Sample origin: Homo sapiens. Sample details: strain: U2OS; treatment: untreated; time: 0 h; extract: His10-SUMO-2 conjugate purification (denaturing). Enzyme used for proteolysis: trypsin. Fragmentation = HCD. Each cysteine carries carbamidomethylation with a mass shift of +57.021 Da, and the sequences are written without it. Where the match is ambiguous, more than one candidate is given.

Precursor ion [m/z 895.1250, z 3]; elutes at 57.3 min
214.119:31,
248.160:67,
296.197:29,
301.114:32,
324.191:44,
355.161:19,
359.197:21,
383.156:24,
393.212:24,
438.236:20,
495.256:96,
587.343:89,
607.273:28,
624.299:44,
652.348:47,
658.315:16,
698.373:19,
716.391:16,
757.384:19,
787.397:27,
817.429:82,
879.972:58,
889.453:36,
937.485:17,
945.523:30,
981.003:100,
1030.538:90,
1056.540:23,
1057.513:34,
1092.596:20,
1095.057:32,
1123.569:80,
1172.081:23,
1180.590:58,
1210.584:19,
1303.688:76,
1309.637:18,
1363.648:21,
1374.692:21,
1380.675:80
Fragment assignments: 248.160 [y2 +TK] | 587.343 [y5 +PIE] | 817.429 [y7 +TE] | 945.523 [y8 +K] | 1092.596 [y9 +F] | 1303.688 [y11 +PN] | 652.348 [y11++] | 879.972 [y15++] | 937.485 [y16++ +D] | 981.003 [y17++ +S] | 1030.538 [y18++ +V] | 1095.057 [y19++ +E] | 1123.569 [y20++ +G] | 1180.590 [y21++ +N] | 787.397 [y21+++] | 324.191 [b3 +(pyro)-QLV] | 438.236 [b4 +N] | 495.256 [b5 +G] | 624.299 [b6 +E] | 1309.637 [b12] | 1380.675 [b13 +A] | 359.197 [y3-H2O] | 698.373 [y6-H2O] | 1172.081 [y21-NH3++] | 607.273 [b6-NH3] | 1363.648 [b13-NH3] | 296.197 [a3] | 889.453 [p-NH3+++] | 214.119 [int. VN] | 301.114 [int. NGE]
Potential peptides:
#1 (pyro)-QLVNGEVSDERVAPNFKTEPIETK	very high, 99%
Mods: cyclisation to pyroglutamate on the N-terminus | Protein match: Remodeling and spacing factor 1 (RSF1, Q96T23) | Precursor neutral mass: 2682.353 Da | Residues the ladder does not order: Q1-V3, E10-V12, P14-N15, T18-E19, P20-E22, T23-K24